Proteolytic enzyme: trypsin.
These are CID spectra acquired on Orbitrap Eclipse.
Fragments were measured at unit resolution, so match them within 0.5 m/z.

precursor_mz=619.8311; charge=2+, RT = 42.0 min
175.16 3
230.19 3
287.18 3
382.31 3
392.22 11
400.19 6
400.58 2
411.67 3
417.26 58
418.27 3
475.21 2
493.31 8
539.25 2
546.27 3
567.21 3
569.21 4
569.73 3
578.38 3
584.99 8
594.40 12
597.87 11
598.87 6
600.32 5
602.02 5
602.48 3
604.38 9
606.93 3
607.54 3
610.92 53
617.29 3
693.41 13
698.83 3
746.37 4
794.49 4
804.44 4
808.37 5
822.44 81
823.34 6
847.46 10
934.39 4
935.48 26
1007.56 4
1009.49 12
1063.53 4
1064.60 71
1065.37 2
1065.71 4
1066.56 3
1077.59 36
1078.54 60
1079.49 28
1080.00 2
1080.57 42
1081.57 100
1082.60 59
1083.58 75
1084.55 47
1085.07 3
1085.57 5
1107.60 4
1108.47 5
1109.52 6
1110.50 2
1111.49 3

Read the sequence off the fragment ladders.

Taking the precursor at m/z 619.8311 with its charge of 2+, we get a neutral mass of 1237.648 Da.

For the y series, read from the C-terminus and start from water plus a proton (19.018):
y1 175.16: +156.14 = R
y3 417.26: +242.10 = tentatively E + L/I, or N + Q, order unknown
y4 546.27: +129.01 = E
y5 617.29: +71.02 = A
y6 746.37: +129.08 = E
y7 847.46: +101.09 = T
Whole peptide (MH+) minus the last y ion: 391.19 = S with the terminal +304.21

From the N-terminus, the b series, with one proton (1.007) as its origin:
b1 392.22: +391.21 = S with the terminal +304.21
b2 493.31: +101.09 = T
b4 693.41: +200.10 = tentatively A + E, or L/I + S, or T + V, order unknown
b5 822.44: +129.03 = E
b6 935.48: +113.04 = L/I
b7 1064.60: +129.12 = E
From the final b ion to the whole peptide (MH+ minus water): 156.04 = R

matched_peptide = (tmtpro)-STEAELER; calculated_mass = 1237.647 Da. The masses do not tell L from I, so that choice is not read from the ladders.

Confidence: 0.99
Peak assignments: y1 (175.16); y2-17 (287.18); b1 (392.22); y3-17 (400.19); y3 (417.26); y3 M+1 (418.27); b2-18 (475.21); b2 (493.31); y4 (546.27); a3 (594.40); y5-17 (600.32); b3-18 (604.38); precursor-18^2 (610.92); y5 (617.29); b4 (693.41); y6 (746.37); b5-18 (804.44); b5 (822.44); b5 M+1 (823.34); y7 (847.46); b6 (935.48); b7 (1064.60)